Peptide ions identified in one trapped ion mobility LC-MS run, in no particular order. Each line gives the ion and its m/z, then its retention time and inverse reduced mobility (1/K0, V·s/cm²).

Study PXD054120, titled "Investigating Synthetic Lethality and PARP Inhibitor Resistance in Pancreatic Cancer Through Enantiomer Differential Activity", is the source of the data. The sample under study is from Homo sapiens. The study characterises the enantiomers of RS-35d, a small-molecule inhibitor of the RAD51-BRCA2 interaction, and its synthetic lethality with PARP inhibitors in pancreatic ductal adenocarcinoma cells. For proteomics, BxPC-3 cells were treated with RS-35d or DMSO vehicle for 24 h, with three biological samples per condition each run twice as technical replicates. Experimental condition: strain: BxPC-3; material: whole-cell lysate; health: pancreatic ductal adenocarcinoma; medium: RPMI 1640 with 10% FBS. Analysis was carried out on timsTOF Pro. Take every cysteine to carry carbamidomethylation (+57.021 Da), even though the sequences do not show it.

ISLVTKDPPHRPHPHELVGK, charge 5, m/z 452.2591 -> 1/K0 0.810, RT 18.9 min
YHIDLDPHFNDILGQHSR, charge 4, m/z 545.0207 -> 1/K0 0.854, RT 37.7 min
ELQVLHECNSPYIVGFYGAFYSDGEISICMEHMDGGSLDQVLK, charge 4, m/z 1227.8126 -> 1/K0 1.024, RT 58.7 min
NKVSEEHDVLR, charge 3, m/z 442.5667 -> 1/K0 0.783, RT 13.3 min
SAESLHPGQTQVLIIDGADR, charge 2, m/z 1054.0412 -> 1/K0 1.222, RT 32.4 min
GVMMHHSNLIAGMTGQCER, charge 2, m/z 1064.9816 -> 1/K0 1.209, RT 25.8 min
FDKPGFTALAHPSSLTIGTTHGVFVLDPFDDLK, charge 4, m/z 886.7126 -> 1/K0 1.146, RT 51.2 min
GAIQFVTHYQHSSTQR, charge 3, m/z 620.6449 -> 1/K0 0.844, RT 22.2 min
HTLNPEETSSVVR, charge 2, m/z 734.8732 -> 1/K0 1.003, RT 20.3 min
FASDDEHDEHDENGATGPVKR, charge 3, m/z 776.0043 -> 1/K0 0.930, RT 14.3 min
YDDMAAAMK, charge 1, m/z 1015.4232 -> 1/K0 1.154, RT 22.5 min
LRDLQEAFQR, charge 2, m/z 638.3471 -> 1/K0 0.944, RT 25.6 min
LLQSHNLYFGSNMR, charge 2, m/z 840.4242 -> 1/K0 1.109, RT 30.2 min
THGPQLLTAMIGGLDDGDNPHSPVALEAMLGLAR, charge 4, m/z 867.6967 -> 1/K0 1.108, RT 57.4 min
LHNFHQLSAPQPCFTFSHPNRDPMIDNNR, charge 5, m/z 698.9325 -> 1/K0 0.952, RT 31.6 min
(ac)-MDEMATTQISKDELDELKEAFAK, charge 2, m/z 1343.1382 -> 1/K0 1.383, RT 52.1 min
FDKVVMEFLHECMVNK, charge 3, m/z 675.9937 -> 1/K0 0.941, RT 41.3 min
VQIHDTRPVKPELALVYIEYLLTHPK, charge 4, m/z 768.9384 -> 1/K0 1.028, RT 52.4 min
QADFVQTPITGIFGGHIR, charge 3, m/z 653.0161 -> 1/K0 0.951, RT 44.5 min
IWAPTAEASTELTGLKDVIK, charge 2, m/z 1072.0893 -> 1/K0 1.279, RT 45.4 min
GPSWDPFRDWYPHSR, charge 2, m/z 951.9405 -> 1/K0 1.116, RT 40.6 min
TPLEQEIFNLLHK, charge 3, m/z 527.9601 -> 1/K0 0.799, RT 49.9 min
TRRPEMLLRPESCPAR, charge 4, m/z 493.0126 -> 1/K0 0.867, RT 18.9 min
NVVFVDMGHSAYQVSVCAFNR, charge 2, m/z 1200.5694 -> 1/K0 1.318, RT 43.2 min
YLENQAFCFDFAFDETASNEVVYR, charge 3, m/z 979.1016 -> 1/K0 1.017, RT 58.8 min
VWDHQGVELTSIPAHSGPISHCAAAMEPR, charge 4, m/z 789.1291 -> 1/K0 1.063, RT 33.0 min
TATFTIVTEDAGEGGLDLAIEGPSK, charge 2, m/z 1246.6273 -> 1/K0 1.298, RT 58.4 min
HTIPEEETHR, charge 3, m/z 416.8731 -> 1/K0 0.737, RT 11.4 min